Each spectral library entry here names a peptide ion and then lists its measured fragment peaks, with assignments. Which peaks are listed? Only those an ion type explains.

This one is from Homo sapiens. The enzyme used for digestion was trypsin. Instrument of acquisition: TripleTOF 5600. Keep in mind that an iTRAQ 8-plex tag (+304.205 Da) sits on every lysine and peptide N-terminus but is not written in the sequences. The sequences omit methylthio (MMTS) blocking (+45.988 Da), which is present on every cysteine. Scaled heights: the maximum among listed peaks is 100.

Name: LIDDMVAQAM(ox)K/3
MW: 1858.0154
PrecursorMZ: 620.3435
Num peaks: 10
299.173 31 VAQ internal
305.212 36 tag ion
418.297 47 b(1)
451.316 100 y(1)
669.386 21 y(3)
761.441 31 b(4)
797.450 29 y(4)
868.474 16 y(5)
892.476 52 b(5)
1062.563 16 b(7)
Conf.: 0.99

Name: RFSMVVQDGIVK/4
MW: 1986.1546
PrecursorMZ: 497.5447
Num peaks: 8
305.213 16 tag ion
451.315 100 y(1)
512.798 10 b(6)++
550.383 49 y(2)
634.354 15 b(8)++
662.854 22 b(9)++
826.453 8 b(4)
925.536 18 b(5)
Conf.: 0.99

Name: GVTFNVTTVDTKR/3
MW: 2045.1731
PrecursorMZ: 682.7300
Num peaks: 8
175.120 73 y(1)
354.731 32 y(3)++
362.235 100 b(1)
544.342 47 b(3)-H2O
708.456 47 y(3)
823.445 66 b(5)
922.547 20 b(6)
1023.598 27 b(7)
Conf.: 0.99

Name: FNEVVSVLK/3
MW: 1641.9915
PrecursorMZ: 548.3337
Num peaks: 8
274.191 7 y(2)-NH3++
451.316 100 y(1)
564.396 25 y(2)
566.320 35 b(2)
667.365 11 a(3)
695.371 71 b(3)
794.429 25 b(4)
893.500 11 b(5)
Conf.: 0.99

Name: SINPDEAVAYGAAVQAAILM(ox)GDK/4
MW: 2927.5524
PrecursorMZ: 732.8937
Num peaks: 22
136.075 22 Y immonium
221.093 8 YG internal
228.135 9 IN internal
271.140 9 QAA internal
305.211 8 tag ion
363.167 8 AYGA internal
392.248 14 b(1)
451.315 24 y(1)
487.312 8 b(2)-H2O
505.329 17 b(2)
566.341 9 y(2)
619.369 100 b(3)
623.364 33 y(3)
706.397 10 y(4)-CH4SO
770.391 19 y(4)
819.484 12 y(5)-CH4SO
831.454 22 b(5)
883.472 15 y(5)
960.490 18 b(6)
1031.529 55 b(7)
1130.585 7 b(8)
1201.643 8 b(9)
Conf.: 0.99